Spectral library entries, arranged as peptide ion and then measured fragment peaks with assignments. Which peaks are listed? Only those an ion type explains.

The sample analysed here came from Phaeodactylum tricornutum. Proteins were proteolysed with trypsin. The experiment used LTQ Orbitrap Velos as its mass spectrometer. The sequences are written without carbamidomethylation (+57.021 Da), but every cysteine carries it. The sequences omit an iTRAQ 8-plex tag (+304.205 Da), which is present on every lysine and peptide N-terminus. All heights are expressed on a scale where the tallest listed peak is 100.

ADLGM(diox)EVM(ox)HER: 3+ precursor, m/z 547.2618
102.055,16.7 [immonium E]
110.071,8.9 [immonium H]
175.119,17.5 [y1]
193.064,3.2 [internal GM(diox)-28]
221.059,10.3 [internal GM(diox)]
221.115,5.3 [y3^2]
262.632,4.9 [y4-64^2]
293.080,7.4 [internal M(diox)E]
294.631,3.6 [y4^2]
304.162,13.1 [y2]
344.165,5.2 [y5^2]
350.102,5.9 [internal GM(diox)E]
376.245,20.7 [b1]
424.192,3.7 [y3-17]
441.221,24.0 [y3]
486.714,4.4 [y8-64^2]
491.272,100.0 [b2]
518.713,8.5 [y8^2]
524.257,36.3 [y4-64]
525.927,20.8 [parent-64^3]
575.254,6.0 [y9^2]
588.254,20.6 [y4]
604.358,15.8 [b3]
623.325,22.1 [y5-64]
661.378,43.7 [b4]
687.323,10.9 [y5]
752.368,13.4 [y6-64]
816.365,7.5 [y6]
824.408,25.4 [b5]
915.401,10.4 [y7-64]
925.462,5.0 [a6]
953.447,24.3 [b6]
972.418,19.5 [y8-64]
979.394,4.7 [y7]
1024.527,2.9 [a7]
1036.415,10.5 [y8]
1052.530,3.2 [b7]
Confidence in the match: strong